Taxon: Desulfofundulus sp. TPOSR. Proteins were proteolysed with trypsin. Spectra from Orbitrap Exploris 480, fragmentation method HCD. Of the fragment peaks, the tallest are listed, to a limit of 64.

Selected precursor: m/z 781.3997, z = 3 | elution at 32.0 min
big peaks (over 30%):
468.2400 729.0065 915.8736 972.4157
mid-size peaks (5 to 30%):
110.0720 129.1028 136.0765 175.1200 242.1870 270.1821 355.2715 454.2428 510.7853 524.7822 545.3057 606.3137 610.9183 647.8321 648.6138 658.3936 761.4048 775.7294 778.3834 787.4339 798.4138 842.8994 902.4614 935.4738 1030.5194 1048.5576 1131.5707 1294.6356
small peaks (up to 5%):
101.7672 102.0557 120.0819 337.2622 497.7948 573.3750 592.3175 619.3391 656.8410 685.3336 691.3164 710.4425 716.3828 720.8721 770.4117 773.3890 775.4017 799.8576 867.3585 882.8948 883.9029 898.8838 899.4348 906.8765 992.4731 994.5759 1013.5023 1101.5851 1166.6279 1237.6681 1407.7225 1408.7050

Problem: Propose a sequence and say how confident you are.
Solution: GNLDRELHIYTQDEIGELAR
Estimated probability: 99%
Alternatives: none close

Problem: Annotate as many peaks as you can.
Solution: 102.0557 imm(E); 110.0720 imm(H); 136.0765 imm(Y); 175.1200 y1; 468.2400 b8(2+); 524.7822 b9(2+); 545.3057 y5; 606.3137 b10(2+); 647.8321 b11-18(2+); 656.8410 b11(2+); 658.3936 y6; 685.3336 b6; 720.8721 b12(2+); 770.4117 y7-17; 775.4017 p-18(3+); 775.7294 p-17(3+); 778.3834 b13(2+); 787.4339 y7; 798.4138 b7; 842.8994 b14(2+); 899.4348 b15(2+); 902.4614 y8; 935.4738 b8; 992.4731 b17(2+); 1013.5023 y9-17; 1030.5194 y9; 1048.5576 b9; 1131.5707 y10; 1294.6356 y11; 1407.7225 y12

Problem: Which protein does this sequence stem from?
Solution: histidine kinase (SAMN02745219_00661, A0A1M6CFJ7, Desulfofundulus thermosubterraneus), residues 77 to 96.

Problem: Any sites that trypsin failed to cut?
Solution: 1 skipped, after R5.